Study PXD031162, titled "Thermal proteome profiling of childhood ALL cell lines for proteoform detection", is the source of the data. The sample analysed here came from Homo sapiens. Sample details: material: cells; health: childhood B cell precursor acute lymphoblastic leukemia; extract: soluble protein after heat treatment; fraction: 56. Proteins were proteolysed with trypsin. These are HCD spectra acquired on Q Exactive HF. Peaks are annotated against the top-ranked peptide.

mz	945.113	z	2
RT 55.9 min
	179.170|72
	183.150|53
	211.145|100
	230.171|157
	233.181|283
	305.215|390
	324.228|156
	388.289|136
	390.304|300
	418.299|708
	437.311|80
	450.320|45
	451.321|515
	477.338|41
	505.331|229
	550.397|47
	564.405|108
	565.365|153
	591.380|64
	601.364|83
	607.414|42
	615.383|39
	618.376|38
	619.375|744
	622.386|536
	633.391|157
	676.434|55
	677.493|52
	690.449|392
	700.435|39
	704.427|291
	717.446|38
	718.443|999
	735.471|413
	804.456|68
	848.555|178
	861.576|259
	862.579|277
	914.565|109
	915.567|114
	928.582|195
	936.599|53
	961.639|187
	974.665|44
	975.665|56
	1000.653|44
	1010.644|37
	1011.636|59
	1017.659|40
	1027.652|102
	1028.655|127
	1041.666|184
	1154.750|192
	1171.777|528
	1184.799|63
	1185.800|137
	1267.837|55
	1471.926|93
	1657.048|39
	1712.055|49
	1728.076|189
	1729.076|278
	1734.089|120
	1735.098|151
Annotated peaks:
ion	m/z
y1	451.32
y2	565.37
y3	622.39
y4	735.47
y5	848.56
y6	961.64
y8	1171.78
y11	1471.93
b1	418.30
b2	505.33
b3	619.38
b4	718.44
b6	928.58
b7	1041.67
b8	1154.75
b9	1267.84
b3-H2O	601.36
b4-H2O	700.44
a1	390.30
a2	477.34
a3	591.38
a4	690.45
parent-NH3²⁺	936.60
internal-PI-CO	183.15
internal-PI	211.15
internal-PIL	324.23
internal-PILI	437.31
internal-PILIL	550.40
tag ion	305.22
Best match: [TMTpro]-ISNVPILILGNK[TMTpro]
Probability: 99%
Modified residues: a TMTpro tag on the N-terminus and a TMTpro tag on K12
Share of listed intensity explained: 67%
Bond coverage: 10 of 11
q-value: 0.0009
Organism: Homo sapiens
Termini: one end was not made by the enzyme
Order not fixed by the main ion series: P5-I6